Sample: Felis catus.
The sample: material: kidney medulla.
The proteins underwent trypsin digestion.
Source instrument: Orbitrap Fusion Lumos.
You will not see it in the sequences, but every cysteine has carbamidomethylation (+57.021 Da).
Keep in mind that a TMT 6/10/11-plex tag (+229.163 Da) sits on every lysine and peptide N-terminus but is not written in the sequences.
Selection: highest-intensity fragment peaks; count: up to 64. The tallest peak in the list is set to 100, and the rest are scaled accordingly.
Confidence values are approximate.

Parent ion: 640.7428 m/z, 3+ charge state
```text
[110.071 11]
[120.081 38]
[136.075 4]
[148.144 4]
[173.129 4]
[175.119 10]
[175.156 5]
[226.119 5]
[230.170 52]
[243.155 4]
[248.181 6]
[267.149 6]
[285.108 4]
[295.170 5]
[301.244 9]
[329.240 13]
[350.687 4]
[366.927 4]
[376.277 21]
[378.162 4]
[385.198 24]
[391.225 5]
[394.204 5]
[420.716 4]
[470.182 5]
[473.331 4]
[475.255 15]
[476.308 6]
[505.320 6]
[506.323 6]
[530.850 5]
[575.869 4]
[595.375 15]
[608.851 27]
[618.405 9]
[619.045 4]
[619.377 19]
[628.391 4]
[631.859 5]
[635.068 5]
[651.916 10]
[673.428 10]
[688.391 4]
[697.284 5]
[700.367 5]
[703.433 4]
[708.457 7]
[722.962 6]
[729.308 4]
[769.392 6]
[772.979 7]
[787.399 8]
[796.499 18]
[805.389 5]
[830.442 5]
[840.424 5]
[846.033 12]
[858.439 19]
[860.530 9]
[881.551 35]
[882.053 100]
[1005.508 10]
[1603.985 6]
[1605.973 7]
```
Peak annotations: imm. F (120.081), intact tag (230.170), a1 (301.244), b1 (329.240), y1 (376.277), b2 (476.308), y2 (505.320), b5^2 (530.850), b6^2 (595.375), y3 (618.405), prec-17^3 (635.068), b7^2 (651.916), y7^2 (673.428), b4 (703.433), b8^2 (708.457), y8^2 (722.962), b9^2 (772.979), y9^2 (796.499), y5 (860.530)
Best match: VFVQKEILEK (confidence 0.99)
PTMs: only the fixed ones
Molecular formula: C82[13C]12H157N16[15N]3O22
Precursor error: +0.1 ppm
Explained intensity: 36%
Cleavages seen: 9 of 9
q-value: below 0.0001
From protein: Aldehyde dehydrogenase domain-containing protein (ALDH9A1, A0ABI7W1L9)
Position in protein: 273-282
Organism: Felis catus
Measured neutral mass: 1919.207 Da
Order not shown by the fragments: none